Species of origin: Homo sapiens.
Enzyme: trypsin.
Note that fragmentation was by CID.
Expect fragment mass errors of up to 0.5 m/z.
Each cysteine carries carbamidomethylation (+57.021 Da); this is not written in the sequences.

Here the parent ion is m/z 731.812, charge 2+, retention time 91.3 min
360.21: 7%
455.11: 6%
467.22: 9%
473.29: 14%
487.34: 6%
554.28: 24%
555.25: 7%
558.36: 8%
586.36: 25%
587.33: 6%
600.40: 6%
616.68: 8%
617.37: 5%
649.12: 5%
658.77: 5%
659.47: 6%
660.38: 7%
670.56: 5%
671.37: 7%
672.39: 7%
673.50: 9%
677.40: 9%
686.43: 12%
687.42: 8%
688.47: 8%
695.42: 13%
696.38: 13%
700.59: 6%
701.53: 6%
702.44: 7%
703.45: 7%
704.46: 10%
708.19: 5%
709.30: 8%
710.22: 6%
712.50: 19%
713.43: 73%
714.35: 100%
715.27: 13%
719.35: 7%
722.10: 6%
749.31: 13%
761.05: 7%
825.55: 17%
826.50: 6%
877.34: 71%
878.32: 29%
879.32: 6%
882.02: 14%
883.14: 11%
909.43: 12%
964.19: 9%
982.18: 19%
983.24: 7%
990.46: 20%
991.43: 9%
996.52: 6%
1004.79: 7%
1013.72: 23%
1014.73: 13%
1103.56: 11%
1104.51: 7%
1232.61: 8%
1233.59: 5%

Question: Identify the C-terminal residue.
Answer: Lysine (K)

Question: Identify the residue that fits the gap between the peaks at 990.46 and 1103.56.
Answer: Difference 113.10, in line with leucine or isoleucine (L/I) (residue mass 113.08).

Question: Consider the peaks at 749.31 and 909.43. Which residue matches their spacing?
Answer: The match is cysteine (C) with carbamidomethylation: gap 160.12, residue mass 160.03.

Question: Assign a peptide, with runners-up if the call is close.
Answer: VMELLYCSCCK (prob. 0.99)

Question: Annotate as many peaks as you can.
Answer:
| m/z | ion |
|---|---|
| 467.22 | y3+ |
| 554.28 | y4+ |
| 714.35 | y5+ |
| 877.34 | y6+ |
| 990.46 | y7+ |
| 1103.56 | y8+ |
| 1232.61 | y9+ |
| 360.21 | b3+ |
| 473.29 | b4+ |
| 586.36 | b5+ |
| 749.31 | b6+ |
| 909.43 | b7+ |
| 996.52 | b8+ |
| 673.50 | y10-H2O++ |
| 558.36 | a5+ |
| 555.25 | y4+ M+1 |
| 587.33 | b5+ M+1 |
| 715.27 | y5+ M+1 |
| 878.32 | y6+ M+1 |
| 991.43 | y7+ M+1 |
| 1104.51 | y8+ M+1 |
| 1233.59 | y9+ M+1 |

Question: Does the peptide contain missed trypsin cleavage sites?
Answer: None present.

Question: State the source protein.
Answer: Interleukin-34 (IL34, Q6ZMJ4), residues 171 to 181.

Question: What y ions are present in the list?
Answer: y3, y4, y5, y6, y7, y8 and y9.